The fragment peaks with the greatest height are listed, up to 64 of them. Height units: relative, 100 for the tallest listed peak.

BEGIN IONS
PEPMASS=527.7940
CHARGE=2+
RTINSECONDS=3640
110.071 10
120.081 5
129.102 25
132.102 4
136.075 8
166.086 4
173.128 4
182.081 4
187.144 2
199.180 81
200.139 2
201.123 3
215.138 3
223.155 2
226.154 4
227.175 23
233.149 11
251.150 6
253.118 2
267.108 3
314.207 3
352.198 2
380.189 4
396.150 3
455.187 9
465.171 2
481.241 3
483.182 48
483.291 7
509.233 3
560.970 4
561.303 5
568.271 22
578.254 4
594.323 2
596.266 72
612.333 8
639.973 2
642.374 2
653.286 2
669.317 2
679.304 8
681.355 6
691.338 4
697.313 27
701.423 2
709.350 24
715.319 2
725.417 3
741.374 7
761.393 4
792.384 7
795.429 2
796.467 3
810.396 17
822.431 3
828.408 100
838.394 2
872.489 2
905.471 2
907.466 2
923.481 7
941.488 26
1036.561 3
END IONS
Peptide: LLSEEHITL
Est. probability: 0.99
Chemical formula: C47H79N11O16; Precursor error: +2.7 ppm; Share of listed intensity explained: 63%; Bonds covered: 8 of 8; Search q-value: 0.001; From protein: Mediator of RNA polymerase II transcription subunit 13 (MED13, Q9UHV7); Neutral mass: 1053.573 Da; Order not fixed by the main ion series: none
Marked peaks:
110.071 immonium H
132.102 y1
173.128 internal LS-CO
199.180 a2
201.123 internal LS
215.138 y2-H2O
223.155 internal HI-CO
227.175 b2
233.149 y2
251.150 internal HI
267.108 internal EH
314.207 b3
352.198 internal HIT
380.189 internal EHI
396.150 internal EEH
481.241 internal EHIT
483.182 internal SEEH
483.291 y4
509.233 internal EEHI
594.323 y5-H2O
612.333 y5
681.355 a6
691.338 b6-H2O
709.350 b6
741.374 y6
810.396 y7-H2O
822.431 b7
828.408 y7
905.471 b8-H2O
923.481 b8
941.488 y8

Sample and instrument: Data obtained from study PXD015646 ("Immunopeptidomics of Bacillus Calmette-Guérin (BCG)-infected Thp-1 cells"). PMA-differentiated THP-1 cells infected with BCG-GFP; lysis, immunoprecipitation with W6/32 (HLA class I), acid elution, RP-HPLC cleanup into two pooled fractions (odd/even); nanoLC-MS/MS on Orbitrap Fusion Lumos, HCD, searched with no enzyme specificity. Recorded for this sample: organism: Homo sapiens infected with Mycobacterium bovis BCG; strain: THP-1; material: macrophage-like cells (PMA-differentiated); treatment: infection with BCG-GFP; extract: HLA class I-bound peptides (W6/32 immunoprecipitation); fraction: pooled even HPLC fractions. Peptides analyzed as is, no protease digest. Mass spectrometer: Orbitrap Fusion Lumos.